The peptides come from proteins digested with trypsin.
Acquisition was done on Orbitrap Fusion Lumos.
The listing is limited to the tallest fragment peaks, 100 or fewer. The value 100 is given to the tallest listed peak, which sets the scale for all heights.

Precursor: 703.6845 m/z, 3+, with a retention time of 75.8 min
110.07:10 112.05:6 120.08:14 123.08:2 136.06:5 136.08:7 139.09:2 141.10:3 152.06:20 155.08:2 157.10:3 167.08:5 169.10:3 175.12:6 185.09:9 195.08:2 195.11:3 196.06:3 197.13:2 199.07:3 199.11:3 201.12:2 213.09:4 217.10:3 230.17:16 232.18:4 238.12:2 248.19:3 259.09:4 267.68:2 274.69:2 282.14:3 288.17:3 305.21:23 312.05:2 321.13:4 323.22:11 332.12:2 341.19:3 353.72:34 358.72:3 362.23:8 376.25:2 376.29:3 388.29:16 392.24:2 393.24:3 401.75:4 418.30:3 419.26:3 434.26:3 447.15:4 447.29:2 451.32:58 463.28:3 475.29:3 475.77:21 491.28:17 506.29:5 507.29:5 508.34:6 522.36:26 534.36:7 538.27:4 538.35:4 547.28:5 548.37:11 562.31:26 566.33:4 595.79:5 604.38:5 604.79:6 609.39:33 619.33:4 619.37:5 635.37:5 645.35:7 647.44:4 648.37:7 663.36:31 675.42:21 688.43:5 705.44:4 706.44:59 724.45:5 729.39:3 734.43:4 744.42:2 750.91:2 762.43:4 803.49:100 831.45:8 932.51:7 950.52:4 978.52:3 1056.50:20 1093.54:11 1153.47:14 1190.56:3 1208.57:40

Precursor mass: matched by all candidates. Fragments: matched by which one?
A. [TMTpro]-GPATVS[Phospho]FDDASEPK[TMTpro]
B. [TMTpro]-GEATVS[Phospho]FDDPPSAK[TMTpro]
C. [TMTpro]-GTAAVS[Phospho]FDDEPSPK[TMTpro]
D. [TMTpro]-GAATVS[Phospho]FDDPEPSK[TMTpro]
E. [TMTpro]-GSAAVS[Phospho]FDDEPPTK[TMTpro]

B, [TMTpro]-GEATVS[Phospho]FDDPPSAK[TMTpro].

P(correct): 99%
Explained peaks: 451.32 y1, 522.36 y2, 609.39 y3, 706.44 y4, 353.72 y4++, 803.49 y5, 362.23 b1, 491.28 b2, 562.31 b3, 663.36 b4, 762.43 b5, 688.43 y4-H2O, 393.24 y5-H2O++, 645.35 b4-H2O, 744.42 b5-H2O, 831.45 b6-H3PO4, 978.52 b7-H3PO4, 1093.54 b8-H3PO4, 1208.57 b9-H3PO4, 463.28 a2, 635.37 a4, 734.43 a5, 157.10 int. PS-CO, 167.08 int. PS-H2O, 185.09 int. PS, 195.11 int. PP, 201.12 int. TV, 213.09 int. DP, 282.14 int. PPS, 120.08 F immonium, 305.21 whole tag